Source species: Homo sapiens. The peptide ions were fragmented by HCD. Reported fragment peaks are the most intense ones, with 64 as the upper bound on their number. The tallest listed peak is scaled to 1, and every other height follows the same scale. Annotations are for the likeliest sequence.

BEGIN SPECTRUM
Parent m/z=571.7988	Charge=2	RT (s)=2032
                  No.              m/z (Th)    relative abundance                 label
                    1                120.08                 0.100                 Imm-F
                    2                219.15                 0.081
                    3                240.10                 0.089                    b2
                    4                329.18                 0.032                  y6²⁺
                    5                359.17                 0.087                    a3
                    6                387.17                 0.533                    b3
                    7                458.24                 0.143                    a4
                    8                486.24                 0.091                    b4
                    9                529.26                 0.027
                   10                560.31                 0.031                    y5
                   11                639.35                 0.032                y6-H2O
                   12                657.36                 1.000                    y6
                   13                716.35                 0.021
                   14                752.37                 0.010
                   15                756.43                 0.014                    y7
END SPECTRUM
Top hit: (-17.03)-QQFVPPTQSK (prob. 90%)
PTMs: cyclisation to pyroglutamate on the N-terminus
Molecular formula: C52H79N13O16
Theoretical neutral mass: 1141.5768 Da
Explained intensity: 94%
Protein's organism: Homo sapiens
Residues whose order the peaks leave open: Q1-Q2, P6-K10